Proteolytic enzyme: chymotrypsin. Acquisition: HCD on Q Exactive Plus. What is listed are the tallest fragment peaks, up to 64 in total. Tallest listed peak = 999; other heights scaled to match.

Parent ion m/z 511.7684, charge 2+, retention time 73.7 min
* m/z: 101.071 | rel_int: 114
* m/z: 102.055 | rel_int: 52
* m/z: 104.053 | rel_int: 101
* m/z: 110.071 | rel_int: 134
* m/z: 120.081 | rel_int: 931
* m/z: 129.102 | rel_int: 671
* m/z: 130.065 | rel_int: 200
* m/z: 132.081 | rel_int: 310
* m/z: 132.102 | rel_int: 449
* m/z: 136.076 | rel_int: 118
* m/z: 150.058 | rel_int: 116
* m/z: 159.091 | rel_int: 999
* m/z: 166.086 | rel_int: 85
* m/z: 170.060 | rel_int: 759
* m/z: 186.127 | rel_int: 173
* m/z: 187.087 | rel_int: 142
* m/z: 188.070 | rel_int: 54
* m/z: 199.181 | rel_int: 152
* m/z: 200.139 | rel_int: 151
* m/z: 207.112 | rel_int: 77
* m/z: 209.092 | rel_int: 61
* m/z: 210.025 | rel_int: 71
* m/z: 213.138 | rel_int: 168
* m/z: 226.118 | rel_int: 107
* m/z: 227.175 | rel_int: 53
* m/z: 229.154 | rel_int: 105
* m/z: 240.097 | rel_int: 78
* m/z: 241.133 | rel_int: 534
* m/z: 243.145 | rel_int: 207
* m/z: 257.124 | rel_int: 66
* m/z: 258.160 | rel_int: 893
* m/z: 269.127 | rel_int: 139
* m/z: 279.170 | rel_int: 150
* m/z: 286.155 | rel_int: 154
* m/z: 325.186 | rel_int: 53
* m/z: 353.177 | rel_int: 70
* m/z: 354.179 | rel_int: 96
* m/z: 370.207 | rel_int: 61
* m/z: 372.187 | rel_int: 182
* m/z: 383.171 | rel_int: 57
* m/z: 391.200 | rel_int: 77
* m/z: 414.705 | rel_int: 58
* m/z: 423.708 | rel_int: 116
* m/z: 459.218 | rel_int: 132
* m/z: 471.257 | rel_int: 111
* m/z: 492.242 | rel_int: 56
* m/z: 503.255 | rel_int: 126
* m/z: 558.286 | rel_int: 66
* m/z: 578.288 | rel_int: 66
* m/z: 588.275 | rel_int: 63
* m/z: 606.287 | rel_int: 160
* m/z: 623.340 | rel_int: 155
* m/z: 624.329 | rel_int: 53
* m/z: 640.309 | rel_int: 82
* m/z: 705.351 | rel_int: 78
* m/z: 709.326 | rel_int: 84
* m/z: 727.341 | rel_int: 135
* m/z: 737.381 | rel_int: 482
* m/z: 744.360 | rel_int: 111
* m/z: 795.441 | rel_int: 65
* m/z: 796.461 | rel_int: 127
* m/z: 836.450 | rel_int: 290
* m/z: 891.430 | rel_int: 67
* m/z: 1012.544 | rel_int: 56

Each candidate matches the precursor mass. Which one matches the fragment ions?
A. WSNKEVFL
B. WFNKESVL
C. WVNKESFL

C fits best.

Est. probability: 0.99
Peak labels: 102.055 is imm E, 120.081 is imm F, 132.102 is y1, 159.091 is imm W, 243.145 is internal NK, 258.160 is a2, 279.170 is y2, 286.155 is b2, 354.179 is internal NKE-H2O, 372.187 is internal NKE, 383.171 is b3-NH3, 459.218 is internal NKES, 471.257 is internal VNKE, 492.242 is internal KESF, 503.255 is prec-NH3^2, 623.340 is y5, 640.309 is b5-NH3, 727.341 is b6-NH3, 737.381 is y6, 744.360 is b6, 836.450 is y7, 891.430 is b7